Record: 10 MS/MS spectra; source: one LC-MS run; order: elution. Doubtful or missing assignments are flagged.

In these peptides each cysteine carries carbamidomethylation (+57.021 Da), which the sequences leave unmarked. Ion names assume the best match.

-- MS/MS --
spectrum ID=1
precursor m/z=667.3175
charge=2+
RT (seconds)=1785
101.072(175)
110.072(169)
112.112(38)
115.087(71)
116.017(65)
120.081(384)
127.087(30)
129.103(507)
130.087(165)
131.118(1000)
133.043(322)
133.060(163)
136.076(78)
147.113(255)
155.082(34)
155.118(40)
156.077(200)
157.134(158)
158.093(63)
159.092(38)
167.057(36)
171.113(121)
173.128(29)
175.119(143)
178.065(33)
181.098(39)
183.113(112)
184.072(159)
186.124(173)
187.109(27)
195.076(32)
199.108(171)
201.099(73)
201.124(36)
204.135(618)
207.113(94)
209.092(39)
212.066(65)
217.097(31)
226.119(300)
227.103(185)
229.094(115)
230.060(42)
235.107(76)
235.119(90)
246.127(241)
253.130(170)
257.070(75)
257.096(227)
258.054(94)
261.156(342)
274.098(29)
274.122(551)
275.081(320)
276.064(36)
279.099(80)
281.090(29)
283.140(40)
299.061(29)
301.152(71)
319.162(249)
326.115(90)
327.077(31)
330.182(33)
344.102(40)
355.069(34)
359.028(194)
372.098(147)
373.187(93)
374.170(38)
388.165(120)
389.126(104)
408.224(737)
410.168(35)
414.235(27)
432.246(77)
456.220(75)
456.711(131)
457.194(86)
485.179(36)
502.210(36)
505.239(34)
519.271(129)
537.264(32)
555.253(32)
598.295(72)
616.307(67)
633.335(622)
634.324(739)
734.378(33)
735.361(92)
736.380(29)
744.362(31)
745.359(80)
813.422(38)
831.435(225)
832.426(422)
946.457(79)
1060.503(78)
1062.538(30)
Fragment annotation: y1 +K = 147.113 | y2 +G = 204.135 | y3 +G = 261.156 | y4 +F = 408.224 | y5 +Q[Deamidated] = 537.264 | y6 +P = 634.324 | y7 +T = 735.361 | y8 +P = 832.426 | y9 +N = 946.457 | y10 +N = 1060.503 | b2 +LC = 274.122 | b3 +N = 388.165 | b4 +N = 502.210 | y1-H2O = 129.103 | y1-NH3 = 130.087 | y2-H2O = 186.124 | y2-NH3 = 187.109 | b4-NH3 = 485.179 | a2 = 246.127 | internal PQ[Deamidated]F = 374.170 | internal CNN = 389.126 | imm(F) = 120.081 | imm(C(cam)) = 133.043
Possible sequences:
1. LCNNPTPQ[Deamidated]FGGK - 85%
2. LCNN[Deamidated]PTPQFGGK - 5%
The peaks do not settle the modification site.

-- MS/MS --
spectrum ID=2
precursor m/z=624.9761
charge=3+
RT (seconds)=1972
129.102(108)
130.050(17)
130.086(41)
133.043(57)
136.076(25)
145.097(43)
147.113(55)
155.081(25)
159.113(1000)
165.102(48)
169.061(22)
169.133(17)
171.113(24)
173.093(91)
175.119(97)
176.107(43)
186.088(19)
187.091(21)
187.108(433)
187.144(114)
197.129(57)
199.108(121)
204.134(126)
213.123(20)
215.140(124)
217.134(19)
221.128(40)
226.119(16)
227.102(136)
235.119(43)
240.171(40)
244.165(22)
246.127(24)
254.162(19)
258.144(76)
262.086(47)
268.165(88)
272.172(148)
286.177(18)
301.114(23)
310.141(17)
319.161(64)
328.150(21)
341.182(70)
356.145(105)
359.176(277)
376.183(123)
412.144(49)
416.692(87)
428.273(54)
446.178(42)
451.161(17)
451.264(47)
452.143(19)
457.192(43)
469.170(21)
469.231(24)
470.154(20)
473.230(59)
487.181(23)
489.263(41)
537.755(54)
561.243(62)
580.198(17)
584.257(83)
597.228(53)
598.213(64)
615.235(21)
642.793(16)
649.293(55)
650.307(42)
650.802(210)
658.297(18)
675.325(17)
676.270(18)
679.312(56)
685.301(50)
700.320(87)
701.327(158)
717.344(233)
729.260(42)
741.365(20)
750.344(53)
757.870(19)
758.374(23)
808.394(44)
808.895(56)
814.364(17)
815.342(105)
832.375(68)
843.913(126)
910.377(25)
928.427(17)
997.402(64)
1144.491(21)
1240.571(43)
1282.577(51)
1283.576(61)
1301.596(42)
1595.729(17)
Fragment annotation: y1 +R = 175.119 | y2 +P = 272.172 | y3 +R = 428.273 | y5 +CE = 717.344 | y5^2 = 359.176 | y6 +N[Deamidated] = 832.375 | y6^2 = 416.692 | y7^2 +L = 473.230 | y8^2 +E = 537.755 | y10^2 +PE = 650.802 | y11^2 +T = 701.327 | y12^2 +I = 757.870 | y13^2 +T = 808.394 | y14^2 +A = 843.913 | b2 +SV = 187.108 | b3 +A = 258.144 | y2-H2O = 254.162 | y5-NH3 = 700.320 | y6-H2O = 814.364 | y6-NH3 = 815.342 | y7-NH3 = 928.427 | y10-H2O = 1282.577 | y10-NH3 = 1283.576 | b4-H2O = 341.182 | a2 = 159.113 | internal AT-CO = 145.097 | internal AT-H2O = 155.081 | internal VA = 171.113 | internal AT = 173.093 | internal TI-CO = 187.144 | internal TI-H2O = 197.129 | internal TP = 199.108 | internal TI = 215.140 | internal PE = 227.102 | internal ATI-H2O = 268.165 | internal ATI = 286.177 | internal TPE-H2O = 310.141 | internal TPE = 328.150 | internal PEE = 356.145 | internal TPEE = 457.192 | internal PEEL = 469.231 | internal PEELN[Deamidated] = 584.257 | imm(C(cam)) = 133.043 | y12^2 M+1 = 758.374 | y13^2 M+1 = 808.895
Possible sequences:
1. SVATITPEELN[Deamidated]CERPR - 99%

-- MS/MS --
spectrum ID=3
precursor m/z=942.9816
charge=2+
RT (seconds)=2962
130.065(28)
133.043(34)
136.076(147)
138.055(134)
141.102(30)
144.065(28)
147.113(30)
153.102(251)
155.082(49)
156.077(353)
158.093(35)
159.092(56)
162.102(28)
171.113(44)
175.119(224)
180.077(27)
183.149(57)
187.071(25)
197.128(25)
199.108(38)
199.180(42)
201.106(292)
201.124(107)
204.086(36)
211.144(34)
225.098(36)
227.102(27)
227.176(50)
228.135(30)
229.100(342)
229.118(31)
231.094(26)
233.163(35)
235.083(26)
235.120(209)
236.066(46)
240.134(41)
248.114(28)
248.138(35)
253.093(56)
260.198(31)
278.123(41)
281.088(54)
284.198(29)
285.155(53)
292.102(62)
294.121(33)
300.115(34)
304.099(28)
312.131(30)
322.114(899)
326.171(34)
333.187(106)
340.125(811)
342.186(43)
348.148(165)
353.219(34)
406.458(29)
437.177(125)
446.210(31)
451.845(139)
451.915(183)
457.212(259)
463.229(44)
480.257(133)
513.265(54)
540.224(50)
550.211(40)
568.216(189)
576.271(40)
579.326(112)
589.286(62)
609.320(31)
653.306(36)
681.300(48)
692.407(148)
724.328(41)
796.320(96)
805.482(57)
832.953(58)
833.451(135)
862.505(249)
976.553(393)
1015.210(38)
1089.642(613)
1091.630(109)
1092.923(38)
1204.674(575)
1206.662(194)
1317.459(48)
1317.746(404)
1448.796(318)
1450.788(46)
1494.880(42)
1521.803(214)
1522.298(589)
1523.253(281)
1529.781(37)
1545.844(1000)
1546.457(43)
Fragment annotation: y1 +R = 175.119 | y3 +GT = 333.187 | y4 +F = 480.257 | y5 +V = 579.326 | y6 +I = 692.407 | y7 +I = 805.482 | y8 +G = 862.505 | y9 +N = 976.553 | y10 +I = 1089.642 | y11 +D = 1204.674 | y12 +I = 1317.746 | y13 +M = 1448.796 | y14 +P = 1545.844 | b3 +SDH = 340.125 | b4 +P = 437.177 | b5 +M = 568.216 | b6 +I = 681.300 | b7 +D = 796.320 | y1-NH3 = 158.093 | y4-NH3 = 463.229 | y15-H2O^2 = 832.953 | y15-NH3^2 = 833.451 | b3-H2O = 322.114 | b5-H2O = 550.211 | b8-H2O^2 = 446.210 | a3 = 312.131 | a5 = 540.224 | a6 = 653.306 | internal GI = 171.113 | internal II-CO = 199.180 | internal PM-CO = 201.106 | internal ID-CO = 201.124 | internal DH-CO = 225.098 | internal II = 227.176 | internal IN = 228.135 | internal PM = 229.100 | internal ID = 229.118 | internal HP = 235.120 | internal DH = 253.093 | internal GII = 284.198 | internal ING = 285.155 | internal PMI = 342.186 | internal PMID = 457.212
Possible sequences:
1. SDHPMIDINGIIVFGTR - 99%

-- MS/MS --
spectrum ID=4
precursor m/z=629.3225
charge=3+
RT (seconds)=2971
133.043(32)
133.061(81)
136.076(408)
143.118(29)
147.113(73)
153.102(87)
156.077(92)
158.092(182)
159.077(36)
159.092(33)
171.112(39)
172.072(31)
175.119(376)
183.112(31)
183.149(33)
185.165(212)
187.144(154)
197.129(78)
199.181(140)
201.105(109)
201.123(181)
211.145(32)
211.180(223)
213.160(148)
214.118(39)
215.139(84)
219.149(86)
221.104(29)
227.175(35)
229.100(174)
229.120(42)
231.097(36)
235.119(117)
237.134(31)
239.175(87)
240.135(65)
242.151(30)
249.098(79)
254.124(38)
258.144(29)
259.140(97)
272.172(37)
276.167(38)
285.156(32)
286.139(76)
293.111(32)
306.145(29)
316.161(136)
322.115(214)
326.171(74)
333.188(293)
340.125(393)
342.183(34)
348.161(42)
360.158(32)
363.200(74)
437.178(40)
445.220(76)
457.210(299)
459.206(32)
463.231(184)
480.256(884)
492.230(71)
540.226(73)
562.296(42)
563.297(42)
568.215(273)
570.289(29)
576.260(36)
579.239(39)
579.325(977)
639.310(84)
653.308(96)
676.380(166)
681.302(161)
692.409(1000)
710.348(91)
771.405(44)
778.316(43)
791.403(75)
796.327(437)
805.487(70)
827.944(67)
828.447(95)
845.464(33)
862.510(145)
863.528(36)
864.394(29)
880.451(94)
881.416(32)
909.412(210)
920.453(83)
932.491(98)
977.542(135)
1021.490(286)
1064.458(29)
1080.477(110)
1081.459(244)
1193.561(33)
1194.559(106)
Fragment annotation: y1 +R = 175.119 | y2 +T = 276.167 | y3 +G = 333.188 | y4 +F = 480.256 | y5 +V = 579.325 | y6 +I = 692.409 | y7 +I = 805.487 | y8 +G = 862.510 | y9 +N[Deamidated] = 977.542 | b3 +SDH = 340.125 | b4 +P = 437.178 | b5 +M = 568.215 | b6 +I = 681.302 | b7 +D = 796.327 | b8 +I = 909.412 | b10 +N[Deamidated]G = 1081.459 | y1-NH3 = 158.092 | y2-NH3 = 259.140 | y3-NH3 = 316.161 | y4-NH3 = 463.231 | y5-NH3 = 562.296 | b3-H2O = 322.115 | b7-H2O = 778.316 | a5 = 540.226 | a6 = 653.308 | a8 = 881.416 | internal GI-CO = 143.118 | internal GT = 159.077 | internal GI = 171.112 | internal IV-CO = 185.165 | internal II-CO = 199.181 | internal PM-CO = 201.105 | internal ID-CO = 201.123 | internal IV = 213.160 | internal II = 227.175 | internal PM = 229.100 | internal ID = 229.120 | internal HP = 235.119 | internal IN[Deamidated]G = 286.139 | internal FGT = 306.145 | internal PMI = 342.183 | internal MID = 360.158 | internal PMID = 457.210
Possible sequences:
1. SDHPMIDIN[Deamidated]GIIVFGTR - 99%

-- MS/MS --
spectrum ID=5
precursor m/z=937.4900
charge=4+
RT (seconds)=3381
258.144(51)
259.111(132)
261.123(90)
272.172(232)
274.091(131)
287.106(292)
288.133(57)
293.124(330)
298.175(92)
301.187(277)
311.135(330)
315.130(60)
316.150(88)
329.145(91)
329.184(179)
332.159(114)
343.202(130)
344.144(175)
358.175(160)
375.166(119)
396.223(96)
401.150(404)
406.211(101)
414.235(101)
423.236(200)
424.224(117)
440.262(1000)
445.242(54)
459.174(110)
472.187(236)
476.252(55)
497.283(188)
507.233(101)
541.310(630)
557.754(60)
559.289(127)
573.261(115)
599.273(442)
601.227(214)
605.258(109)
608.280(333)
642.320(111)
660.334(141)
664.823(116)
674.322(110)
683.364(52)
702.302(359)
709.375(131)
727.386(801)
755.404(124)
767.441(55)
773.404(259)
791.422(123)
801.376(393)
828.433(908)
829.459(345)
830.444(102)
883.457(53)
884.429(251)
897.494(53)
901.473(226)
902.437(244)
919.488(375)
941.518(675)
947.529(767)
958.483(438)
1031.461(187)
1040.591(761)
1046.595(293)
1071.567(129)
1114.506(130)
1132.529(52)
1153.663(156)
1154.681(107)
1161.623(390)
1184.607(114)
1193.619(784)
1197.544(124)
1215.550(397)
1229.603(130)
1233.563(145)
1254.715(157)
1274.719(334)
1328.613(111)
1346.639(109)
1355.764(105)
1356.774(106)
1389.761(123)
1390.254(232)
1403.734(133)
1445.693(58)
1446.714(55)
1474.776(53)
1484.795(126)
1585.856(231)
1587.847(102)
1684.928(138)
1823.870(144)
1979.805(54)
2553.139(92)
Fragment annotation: y2 +PR = 272.172 | y3 +A = 343.202 | y4 +P = 440.262 | y5 +T = 541.310 | y6 +W = 727.386 | y7 +T = 828.433 | y8 +I = 941.518 | y9 +V = 1040.591 | y10 +I = 1153.663 | y11 +T = 1254.715 | y12 +T = 1355.764 | y13 +E = 1484.795 | y14 +T = 1585.856 | y15 +V = 1684.928 | y21^2 = 1193.619 | b4 = 329.184 | b5 +F = 476.252 | b8 +TTL = 791.422 | b9 +Q = 919.488 | y4-NH3 = 423.236 | y6-H2O = 709.375 | y7-NH3^2 = 406.211 | y21-H2O^2 = 1184.607 | b6-H2O = 559.289 | b7-H2O = 660.334 | b8-H2O = 773.404 | b9-H2O = 901.473 | b13-H2O = 1229.603 | a4 = 301.187 | internal TGV = 258.144 | internal PY = 261.123 | internal TW = 288.133 | internal SIP = 298.175 | internal PGSS = 329.145 | internal PPY = 358.175 | internal PYN = 375.166 | internal LQPG = 396.223 | internal PYNTE = 605.258 | y12 M+1 = 1356.774
Possible sequences:
1. ATGVFTTLQPGSSIPPYNTEVTETTIVITWTPAPR at M+1 - 90%

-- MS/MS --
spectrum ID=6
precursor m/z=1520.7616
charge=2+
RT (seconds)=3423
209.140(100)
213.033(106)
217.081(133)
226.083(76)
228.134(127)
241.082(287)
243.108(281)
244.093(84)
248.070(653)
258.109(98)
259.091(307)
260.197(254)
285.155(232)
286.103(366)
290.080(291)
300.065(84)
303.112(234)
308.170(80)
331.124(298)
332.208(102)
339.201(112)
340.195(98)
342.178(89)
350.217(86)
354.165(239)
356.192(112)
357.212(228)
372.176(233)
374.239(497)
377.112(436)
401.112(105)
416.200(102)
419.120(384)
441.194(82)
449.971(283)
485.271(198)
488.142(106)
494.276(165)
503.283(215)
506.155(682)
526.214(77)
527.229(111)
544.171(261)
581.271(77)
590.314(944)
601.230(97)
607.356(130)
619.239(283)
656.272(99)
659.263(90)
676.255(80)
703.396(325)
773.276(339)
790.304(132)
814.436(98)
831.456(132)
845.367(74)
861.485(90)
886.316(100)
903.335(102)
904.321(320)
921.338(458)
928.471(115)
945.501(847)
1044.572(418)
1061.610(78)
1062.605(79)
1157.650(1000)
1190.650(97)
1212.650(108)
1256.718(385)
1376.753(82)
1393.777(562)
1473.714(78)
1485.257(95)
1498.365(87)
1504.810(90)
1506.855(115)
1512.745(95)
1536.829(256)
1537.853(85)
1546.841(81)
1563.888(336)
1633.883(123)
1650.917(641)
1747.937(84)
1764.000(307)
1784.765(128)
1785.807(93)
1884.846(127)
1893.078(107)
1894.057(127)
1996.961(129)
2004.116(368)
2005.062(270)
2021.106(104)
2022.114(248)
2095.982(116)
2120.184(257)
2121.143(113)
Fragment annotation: y2 +LK = 260.197 | y3 +N = 374.239 | y4 +E = 503.283 | y5 +S = 590.314 | y6 +L = 703.396 | y7 +Q = 831.456 | y8 +N = 945.501 | y9 +V = 1044.572 | y10 +L = 1157.650 | y11 +V = 1256.718 | y12 +H = 1393.777 | y13 +L = 1506.855 | y14 +G = 1563.888 | y15 +S = 1650.917 | y16 +L = 1764.000 | y18 +QE = 2021.106 | y19 +V = 2120.184 | b2 +SC = 248.070 | b3 +E = 377.112 | b4 +E = 506.155 | b5 +L = 619.239 | b6 +G = 676.255 | b7 +N = 790.304 | b8 +M = 921.338 | b18 = 1996.961 | y3-NH3 = 357.212 | y4-H2O = 485.271 | y7-NH3 = 814.436 | y8-NH3 = 928.471 | y12-NH3 = 1376.753 | y14-NH3 = 1546.841 | y15-NH3 = 1633.883 | b4-H2O = 488.142 | b5-H2O = 601.230 | b7-NH3 = 773.276 | b8-H2O = 903.335 | b8-NH3 = 904.321 | internal SE = 217.081 | internal EN-H2O = 226.083 | internal VQ = 228.134 | internal EE-H2O = 241.082 | internal NQ = 243.108 | internal EN = 244.093 | internal QE = 258.109 | internal EE = 259.091 | internal LGN = 285.155 | internal CE = 290.080 | internal GNM = 303.112 | internal GLH = 308.170 | internal SEN = 331.124 | internal VNQ = 342.178 | internal LHV = 350.217 | internal EEL-H2O = 354.165 | internal NQL = 356.192 | internal EEL = 372.176 | internal CEE-H2O = 401.112 | internal CEE = 419.120 | y18 M+1 = 2022.114
Possible sequences:
1. SCEELGNMVQELSGLHVLVNQLSENLK - 99%

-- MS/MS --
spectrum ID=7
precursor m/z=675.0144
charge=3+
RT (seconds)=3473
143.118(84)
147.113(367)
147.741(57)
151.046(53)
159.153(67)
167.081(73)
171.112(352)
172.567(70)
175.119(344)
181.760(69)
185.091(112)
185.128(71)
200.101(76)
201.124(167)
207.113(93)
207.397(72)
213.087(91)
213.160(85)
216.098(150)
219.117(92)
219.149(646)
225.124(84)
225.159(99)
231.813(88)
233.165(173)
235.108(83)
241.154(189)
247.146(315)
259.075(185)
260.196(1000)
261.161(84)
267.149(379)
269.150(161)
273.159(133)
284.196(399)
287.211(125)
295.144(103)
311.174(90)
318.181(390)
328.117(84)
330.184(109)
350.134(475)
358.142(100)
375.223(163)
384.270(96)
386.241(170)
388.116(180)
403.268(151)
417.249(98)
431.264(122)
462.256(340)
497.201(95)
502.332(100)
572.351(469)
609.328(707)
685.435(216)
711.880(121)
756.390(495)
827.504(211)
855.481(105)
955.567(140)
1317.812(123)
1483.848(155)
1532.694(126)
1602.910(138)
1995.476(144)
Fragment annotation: y1 +K = 147.113 | y2 +L = 260.196 | y3 +D = 375.223 | y4 +S = 462.256 | y5 +F = 609.328 | y6 +F = 756.390 | b2 +LG = 171.112 | b3 +L = 284.196 | b4 +F = 431.264 | a2 = 143.118 | a4 = 403.268 | internal GLF = 318.181 | internal FSD = 350.134 | internal GLFV = 417.249 | internal FFSD = 497.201
Possible sequences:
1. LGLFVFSQEM[Oxidation]VFFSDLK - 99%

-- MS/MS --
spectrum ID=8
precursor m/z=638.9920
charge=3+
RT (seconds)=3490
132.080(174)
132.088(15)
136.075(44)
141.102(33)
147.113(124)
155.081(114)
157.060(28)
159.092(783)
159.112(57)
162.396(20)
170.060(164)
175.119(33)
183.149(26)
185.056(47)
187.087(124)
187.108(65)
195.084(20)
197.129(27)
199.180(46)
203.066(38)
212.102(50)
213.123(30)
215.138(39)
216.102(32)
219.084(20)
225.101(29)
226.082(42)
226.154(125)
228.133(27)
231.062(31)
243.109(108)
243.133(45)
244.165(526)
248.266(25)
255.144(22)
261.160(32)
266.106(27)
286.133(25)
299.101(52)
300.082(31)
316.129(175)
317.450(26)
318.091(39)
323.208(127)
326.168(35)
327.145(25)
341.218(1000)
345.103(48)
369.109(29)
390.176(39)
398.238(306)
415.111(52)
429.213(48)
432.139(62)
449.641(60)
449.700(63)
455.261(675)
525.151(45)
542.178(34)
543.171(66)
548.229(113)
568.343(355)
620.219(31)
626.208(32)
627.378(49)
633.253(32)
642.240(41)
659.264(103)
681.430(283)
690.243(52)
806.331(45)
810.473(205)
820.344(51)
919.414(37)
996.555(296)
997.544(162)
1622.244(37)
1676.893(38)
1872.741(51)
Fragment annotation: y1 +K = 147.113 | y2 +P = 244.165 | y3 +P = 341.218 | y4 +G = 398.238 | y5 +G = 455.261 | y5^2 = 228.133 | y6 +I = 568.343 | y7 +L = 681.430 | y8 +E = 810.473 | y9 +W = 996.555 | b2 +VS = 187.108 | b6 = 659.264 | b7 +F = 806.331 | b8 +L = 919.414 | y2-H2O = 226.154 | y3-H2O = 323.208 | b6-NH3 = 642.240 | a2 = 159.112 | internal GP = 155.081 | internal SN[Deamidated]-H2O = 185.056 | internal SN[Deamidated] = 203.066 | internal GGP = 212.102 | internal EL-CO = 215.138 | internal N[Deamidated]D = 231.062 | internal NQ = 243.109 | internal EL = 243.133 | internal FL = 261.160 | internal SN[Deamidated]D-H2O = 300.082 | internal WE = 316.129 | internal SN[Deamidated]D = 318.091 | internal N[Deamidated]DN = 345.103 | internal NQF = 390.176 | internal LWE = 429.213 | internal SN[Deamidated]DN = 432.139 | imm(W) = 159.092
Possible sequences:
1. VSN[Deamidated]DNQFLWELIGGPPK - 55%
2. VSNDN[Deamidated]QFLWELIGGPPK - 30%
3. VSNDNQ[Deamidated]FLWELIGGPPK - 15%
The peaks do not settle the modification site.

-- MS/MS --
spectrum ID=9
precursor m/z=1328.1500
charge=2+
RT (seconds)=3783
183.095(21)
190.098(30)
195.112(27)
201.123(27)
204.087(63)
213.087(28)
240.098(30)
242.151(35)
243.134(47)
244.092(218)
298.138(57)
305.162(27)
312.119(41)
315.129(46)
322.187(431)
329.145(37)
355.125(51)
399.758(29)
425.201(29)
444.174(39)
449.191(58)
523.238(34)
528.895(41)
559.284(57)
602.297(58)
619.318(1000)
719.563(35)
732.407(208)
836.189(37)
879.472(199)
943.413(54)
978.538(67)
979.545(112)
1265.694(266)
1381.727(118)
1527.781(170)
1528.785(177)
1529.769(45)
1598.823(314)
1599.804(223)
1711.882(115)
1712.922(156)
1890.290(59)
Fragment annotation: y2 +FR = 322.187 | y5 +PAE = 619.318 | y6 +I = 732.407 | y7 +F = 879.472 | y8 +V = 978.538 | y11 +SSL = 1265.694 | y13 +FD = 1527.781 | y14 +A = 1598.823 | b3 +GAD = 244.092 | b5 +Q[Deamidated]A = 444.174 | y2-NH3 = 305.162 | y5-NH3 = 602.297 | b4-H2O = 355.125 | internal SL = 201.123 | internal EL = 243.134 | internal PAE = 298.138 | y13 M+1 = 1528.785
Possible sequences:
1. GADQ[Deamidated]AELEEIAFDSSLVFIPAEFR - 45%
2. GADQAELEEIAFDSSLVFIPAEFR at M+1 - 45%
Deamidation and a 13C precursor both add about 1 Da.

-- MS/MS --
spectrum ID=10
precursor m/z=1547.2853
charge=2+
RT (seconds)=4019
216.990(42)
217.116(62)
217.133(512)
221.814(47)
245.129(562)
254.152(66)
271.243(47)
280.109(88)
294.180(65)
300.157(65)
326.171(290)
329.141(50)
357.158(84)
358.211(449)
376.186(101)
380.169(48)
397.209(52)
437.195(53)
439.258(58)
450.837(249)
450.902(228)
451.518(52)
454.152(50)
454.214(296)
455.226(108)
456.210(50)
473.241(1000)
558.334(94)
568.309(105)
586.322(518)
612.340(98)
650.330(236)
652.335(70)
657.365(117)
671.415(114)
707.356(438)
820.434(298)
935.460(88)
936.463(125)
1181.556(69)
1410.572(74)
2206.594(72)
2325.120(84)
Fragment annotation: y2 +FK = 294.180 | y3 +C = 454.214 | y5 +PV = 650.330 | y6 +G = 707.356 | y7 +I = 820.434 | y8 +D = 935.460 | b3 +LPF = 358.211 | b5 +LD = 586.322 | b5-H2O = 568.309 | internal PLD = 326.171 | internal PVC = 357.158 | internal FLD = 376.186 | internal DIAP = 397.209 | internal PFLD = 473.241
Possible sequences:
1. LPFLDIAPLDIGGADQEFFVDIGPVCFK - 90%

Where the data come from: Source organism: Homo sapiens. The study profiles the proteome of extracellular vesicles (exosomes) released by four Merkel cell carcinoma cell lines, to find vesicle proteins shared across lines and linked to motility, metastasis and tumour progression. Vesicles from each cell line were analysed in a single initial run and in two further triplicate series. Sample details: health: Merkel cell carcinoma; material: extracellular vesicles (exosomes) from cell culture; strain: MCC13. The proteins underwent trypsin digestion. The experiment used HCD for fragmentation.